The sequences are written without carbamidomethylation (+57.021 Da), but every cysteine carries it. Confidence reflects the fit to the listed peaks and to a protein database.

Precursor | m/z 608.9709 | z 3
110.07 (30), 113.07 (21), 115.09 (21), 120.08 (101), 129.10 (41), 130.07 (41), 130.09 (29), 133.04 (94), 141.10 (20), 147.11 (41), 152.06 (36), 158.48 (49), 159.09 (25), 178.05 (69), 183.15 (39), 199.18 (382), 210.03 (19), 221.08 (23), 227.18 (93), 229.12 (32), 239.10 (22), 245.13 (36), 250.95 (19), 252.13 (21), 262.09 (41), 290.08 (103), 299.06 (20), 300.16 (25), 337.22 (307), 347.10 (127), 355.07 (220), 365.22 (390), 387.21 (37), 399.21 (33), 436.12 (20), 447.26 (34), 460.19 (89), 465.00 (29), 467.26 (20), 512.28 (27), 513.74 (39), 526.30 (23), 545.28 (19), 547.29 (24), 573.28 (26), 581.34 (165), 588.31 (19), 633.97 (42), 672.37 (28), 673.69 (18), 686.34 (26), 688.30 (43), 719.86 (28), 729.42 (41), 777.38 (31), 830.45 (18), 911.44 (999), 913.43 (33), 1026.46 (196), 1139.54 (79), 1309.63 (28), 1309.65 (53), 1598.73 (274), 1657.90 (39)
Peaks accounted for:
a2 199.18
b3-H2O 337.22
y14 1598.73
imm. F 120.08
b2 227.18
imm. H 110.07
Sequences that fit:
1. ILQHGGKEGDFNPQER (60%)
Precursor neutral mass: 1823.891 Da

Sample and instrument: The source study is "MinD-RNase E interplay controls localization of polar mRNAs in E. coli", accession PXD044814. The sample analysed here came from Escherichia coli. Experimental condition: strain: chi1488 (minicell-producing); material: minicells (cell poles); extract: anti-GFP pull-down of MS2-GFP-bound RNA, on-bead tryptic digest. The protein sample was treated with trypsin for digestion. Spectra from Q Exactive Plus. Charge deconvolution was applied to those fragments whose charge was readable.